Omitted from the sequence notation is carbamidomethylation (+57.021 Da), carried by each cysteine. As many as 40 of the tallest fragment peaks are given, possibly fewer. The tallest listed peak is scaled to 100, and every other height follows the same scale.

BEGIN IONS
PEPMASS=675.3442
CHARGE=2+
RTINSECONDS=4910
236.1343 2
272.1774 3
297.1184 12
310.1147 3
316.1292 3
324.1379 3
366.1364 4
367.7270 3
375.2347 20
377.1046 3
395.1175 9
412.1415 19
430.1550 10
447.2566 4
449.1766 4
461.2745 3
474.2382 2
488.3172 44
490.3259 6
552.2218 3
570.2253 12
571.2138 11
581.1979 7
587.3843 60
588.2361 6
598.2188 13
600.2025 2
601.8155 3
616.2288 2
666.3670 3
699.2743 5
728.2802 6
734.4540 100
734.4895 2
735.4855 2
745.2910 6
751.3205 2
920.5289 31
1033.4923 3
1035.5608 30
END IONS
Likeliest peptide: EGQDWFVLSLR (confidence 0.99)
Mods: none
Theoretical neutral mass: 1348.6776 Da
Error: -2.7 ppm
Intensity explained: 79%
Residues the ladder does not order: E1-Q3, S9-R11
Annotation:
  297.1184 b3-H2O
  367.7270 y6++
  375.2347 y3
  412.1415 b4-H2O
  430.1550 b4
  447.2566 int(FVLS)
  449.1766 int(DWF)
  488.3172 y4
  587.3843 y5
  588.2361 a5
  598.2188 b5-H2O
  601.8155 y10-H2O++
  616.2288 b5
  734.4540 y6
  745.2910 b6-H2O
  920.5289 y7
  1035.5608 y8

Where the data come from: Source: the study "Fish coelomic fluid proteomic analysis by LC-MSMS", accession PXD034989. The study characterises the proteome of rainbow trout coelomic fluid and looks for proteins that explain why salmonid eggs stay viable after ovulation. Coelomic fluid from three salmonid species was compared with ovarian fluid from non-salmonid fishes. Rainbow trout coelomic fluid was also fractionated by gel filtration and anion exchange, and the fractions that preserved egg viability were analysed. Digestion: trypsin. Spectra from timsTOF Pro.